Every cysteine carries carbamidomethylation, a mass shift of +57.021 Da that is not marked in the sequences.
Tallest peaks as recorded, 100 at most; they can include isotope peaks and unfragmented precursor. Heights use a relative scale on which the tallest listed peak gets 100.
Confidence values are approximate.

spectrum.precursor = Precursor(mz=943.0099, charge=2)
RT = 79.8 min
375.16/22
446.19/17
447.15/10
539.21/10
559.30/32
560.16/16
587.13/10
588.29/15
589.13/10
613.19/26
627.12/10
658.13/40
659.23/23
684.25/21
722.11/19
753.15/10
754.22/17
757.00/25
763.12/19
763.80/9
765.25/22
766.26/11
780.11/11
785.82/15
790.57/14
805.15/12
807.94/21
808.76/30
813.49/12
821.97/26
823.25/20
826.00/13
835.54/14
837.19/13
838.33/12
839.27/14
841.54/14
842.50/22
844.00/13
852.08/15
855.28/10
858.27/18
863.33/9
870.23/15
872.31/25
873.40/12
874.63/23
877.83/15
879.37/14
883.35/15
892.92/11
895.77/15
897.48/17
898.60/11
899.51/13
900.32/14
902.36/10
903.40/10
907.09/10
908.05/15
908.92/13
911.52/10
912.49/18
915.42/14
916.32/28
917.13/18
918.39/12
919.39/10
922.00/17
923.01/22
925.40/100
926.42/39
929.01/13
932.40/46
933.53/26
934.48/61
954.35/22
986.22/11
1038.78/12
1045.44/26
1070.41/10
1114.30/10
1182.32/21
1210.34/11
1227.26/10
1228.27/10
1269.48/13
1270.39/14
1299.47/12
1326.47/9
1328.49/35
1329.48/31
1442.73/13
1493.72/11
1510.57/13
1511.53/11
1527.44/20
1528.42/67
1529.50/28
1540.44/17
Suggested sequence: GIVSSIGNNQQEVLASLR, 99%
Modifications: none | Formula: C79H137N25O28 | Precursor error: -0.7 ppm | Intensity explained: 22% | Backbone bonds with an ion: 9 of 17 | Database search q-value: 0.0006 | From protein: 3-oxoacyl-[acyl-carrier-protein] synthase 1 (fabB, P0A953) | Organism: Escherichia coli | Termini: one end was not made by the enzyme | Residues whose order the peaks leave open: G1-V3, S5-I6, G7-N9, Q11-E12, S16-R18
Assigned peaks:
- y3, 375.16
- y4, 446.19
- y5, 559.30
- y6, 658.13
- y8, 915.42
- y12, 1328.49
- y14, 1528.42
- y15^2, 808.76
- b9, 842.50
- b13, 1326.47
- b15, 1510.57
- b6-18, 539.21
- b15-17, 1493.72
- y6 isotope, 659.23
- y12 isotope, 1329.48
- b15 isotope, 1511.53
- y14 isotope, 1529.50

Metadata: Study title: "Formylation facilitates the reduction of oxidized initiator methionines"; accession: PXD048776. In terms of species, the sample is from Escherichia coli. The sample: method: C18 nanoLC, Orbitrap Fusion Lumos, positive mode, DDA CID. The protease here was trypsin. Peptides were fragmented with CID. Fragments were measured at unit resolution, so match them within 0.5 m/z.